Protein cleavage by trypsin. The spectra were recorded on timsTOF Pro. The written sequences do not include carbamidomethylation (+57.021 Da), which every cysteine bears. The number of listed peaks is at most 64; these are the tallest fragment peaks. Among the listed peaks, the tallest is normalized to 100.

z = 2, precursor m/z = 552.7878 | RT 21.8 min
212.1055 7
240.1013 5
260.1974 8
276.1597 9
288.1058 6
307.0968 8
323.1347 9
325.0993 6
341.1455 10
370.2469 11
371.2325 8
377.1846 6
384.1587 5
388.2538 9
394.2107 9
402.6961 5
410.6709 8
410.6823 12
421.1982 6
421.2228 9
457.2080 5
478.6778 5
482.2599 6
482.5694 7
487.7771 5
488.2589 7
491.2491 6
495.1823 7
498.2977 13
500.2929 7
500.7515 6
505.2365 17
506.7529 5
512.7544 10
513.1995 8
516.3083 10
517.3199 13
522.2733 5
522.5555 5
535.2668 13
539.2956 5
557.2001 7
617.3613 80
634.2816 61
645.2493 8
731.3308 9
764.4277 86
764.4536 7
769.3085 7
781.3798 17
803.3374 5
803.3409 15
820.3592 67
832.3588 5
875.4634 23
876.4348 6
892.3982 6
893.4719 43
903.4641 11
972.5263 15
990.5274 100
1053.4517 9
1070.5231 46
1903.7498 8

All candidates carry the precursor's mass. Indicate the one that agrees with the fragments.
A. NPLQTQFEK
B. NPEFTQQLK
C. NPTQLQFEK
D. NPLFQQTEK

It's B: NPEFTQQLK. The counts of b and y ions that match are 4 for A, 9 for B, 4 for C and 4 for D.

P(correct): 99%
Annotation: 990.5274 is y(8); 764.4277 is y(6); 617.3613 is y(5); 893.4719 is y(7); 875.4634 is y(7)-H2O; 505.2365 is internal FTQQ; 972.5263 is y(8)-H2O; 370.2469 is y(3)-H2O; 341.1455 is b(3); 516.3083 is y(4); 388.2538 is y(3); 323.1347 is b(3)-H2O; 731.3308 is internal PEFTQQ; 371.2325 is y(3)-NH3; 260.1974 is y(2); 212.1055 is b(2); 377.1846 is internal FTQ; 876.4348 is y(7)-NH3